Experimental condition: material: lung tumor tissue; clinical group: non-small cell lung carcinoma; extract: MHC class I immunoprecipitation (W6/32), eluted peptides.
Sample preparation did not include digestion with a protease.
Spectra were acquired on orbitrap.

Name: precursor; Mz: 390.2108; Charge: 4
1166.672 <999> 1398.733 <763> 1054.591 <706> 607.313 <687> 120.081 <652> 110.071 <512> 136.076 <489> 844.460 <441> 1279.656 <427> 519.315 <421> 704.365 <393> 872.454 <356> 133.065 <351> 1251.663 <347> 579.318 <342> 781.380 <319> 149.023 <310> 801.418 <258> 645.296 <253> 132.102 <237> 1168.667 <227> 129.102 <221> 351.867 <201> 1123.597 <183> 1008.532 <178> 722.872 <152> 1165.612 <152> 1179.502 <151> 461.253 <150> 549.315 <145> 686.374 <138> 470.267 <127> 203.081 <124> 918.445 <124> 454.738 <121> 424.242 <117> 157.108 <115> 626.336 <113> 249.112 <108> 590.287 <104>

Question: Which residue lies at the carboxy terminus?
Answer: Leucine or isoleucine [L/I].

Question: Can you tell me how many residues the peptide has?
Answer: It has 12 residues.

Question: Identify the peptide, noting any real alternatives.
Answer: RRYMPPAHRNFL
How sure: 0.99
Runners-up: none in contention

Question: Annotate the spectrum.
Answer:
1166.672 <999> [unknown] 1398.733 <763> [unknown] 1054.591 <706> [unknown] 607.313 <687> [b4] 120.081 <652> [imm F] 110.071 <512> [imm H] 136.076 <489> [imm Y] 844.460 <441> [a7] 1279.656 <427> [b10] 519.315 <421> [unknown] 704.365 <393> [b5] 872.454 <356> [b7] 133.065 <351> [unknown] 1251.663 <347> [a10] 579.318 <342> [a4] 781.380 <319> [unknown] 149.023 <310> [unknown] 801.418 <258> [b6] 645.296 <253> [unknown] 132.102 <237> [y1] 1168.667 <227> [unknown] 129.102 <221> [unknown] 351.867 <201> [unknown] 1123.597 <183> [unknown] 1008.532 <178> [unknown] 722.872 <152> [unknown] 1165.612 <152> [b9] 1179.502 <151> [unknown] 461.253 <150> [unknown] 549.315 <145> [y4] 686.374 <138> [y5] 470.267 <127> [unknown] 203.081 <124> [unknown] 918.445 <124> [unknown] 454.738 <121> [unknown] 424.242 <117> [unknown] 157.108 <115> [b2²⁺] 626.336 <113> [unknown] 249.112 <108> [unknown] 590.287 <104> [b4-NH3]

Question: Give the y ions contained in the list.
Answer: y1, y4 and y5.

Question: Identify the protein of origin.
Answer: Indoleamine 2,3-dioxygenase 1 (IDO1, P14902), residues 296 to 307.

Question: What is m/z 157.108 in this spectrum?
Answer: Peak m/z 157.108 -> b2²⁺: the first 2 residues (RR), charge 2+.

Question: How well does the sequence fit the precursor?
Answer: Error -0.4 ppm vs. calculated m/z 390.2109.